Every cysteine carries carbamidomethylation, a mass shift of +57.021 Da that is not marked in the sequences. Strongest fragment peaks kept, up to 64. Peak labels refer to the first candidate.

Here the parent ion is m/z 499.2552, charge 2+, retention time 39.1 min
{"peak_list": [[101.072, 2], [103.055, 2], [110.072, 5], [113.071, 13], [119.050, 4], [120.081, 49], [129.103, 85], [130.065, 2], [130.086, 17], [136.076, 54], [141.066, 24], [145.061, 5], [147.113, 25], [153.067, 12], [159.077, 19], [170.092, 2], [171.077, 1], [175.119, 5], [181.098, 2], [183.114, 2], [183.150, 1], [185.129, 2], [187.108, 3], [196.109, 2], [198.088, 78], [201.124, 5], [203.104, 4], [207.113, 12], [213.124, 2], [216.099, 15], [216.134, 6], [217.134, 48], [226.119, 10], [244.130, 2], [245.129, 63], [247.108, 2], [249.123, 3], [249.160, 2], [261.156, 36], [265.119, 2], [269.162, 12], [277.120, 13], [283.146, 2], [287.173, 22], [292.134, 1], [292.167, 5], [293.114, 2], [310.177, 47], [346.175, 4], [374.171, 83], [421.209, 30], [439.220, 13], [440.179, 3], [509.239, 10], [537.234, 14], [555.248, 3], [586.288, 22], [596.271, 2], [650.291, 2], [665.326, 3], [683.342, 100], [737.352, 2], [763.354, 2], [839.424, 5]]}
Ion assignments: 120.081 [imm(F)], 129.103 [y1-H2O], 130.086 [y1-NH3], 136.076 [imm(Y)], 141.066 [b2-H2O], 145.061 [int(SG)], 147.113 [y1], 159.077 [b2], 198.088 [b3-H2O], 216.099 [b3], 217.134 [int(PF-CO)], 226.119 [int(SGV-H2O)], 244.130 [int(SGV)], 245.129 [int(PF)], 249.123 [int(FE-CO)], 265.119 [int(EY-CO)], 277.120 [int(FE)], 292.167 [y2-H2O], 293.114 [int(EY)], 310.177 [y2], 374.171 [int(PFE)], 421.209 [y3-H2O], 439.220 [y3], 537.234 [int(PFEY)], 586.288 [y4], 665.326 [y5-H2O], 683.342 [y5], 839.424 [y7]
First choice: ASGVPFEYK
Assignment confidence: 99%
Modifications: none
Formula: C47H68N10O14
Calculated mass: 996.4916 Da
Explained intensity: 81%
Order not shown by the fragments: A1-S2

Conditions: Conditions of this sample: material: cell pellet. The enzyme used for digestion was trypsin. Spectrometer: Q Exactive.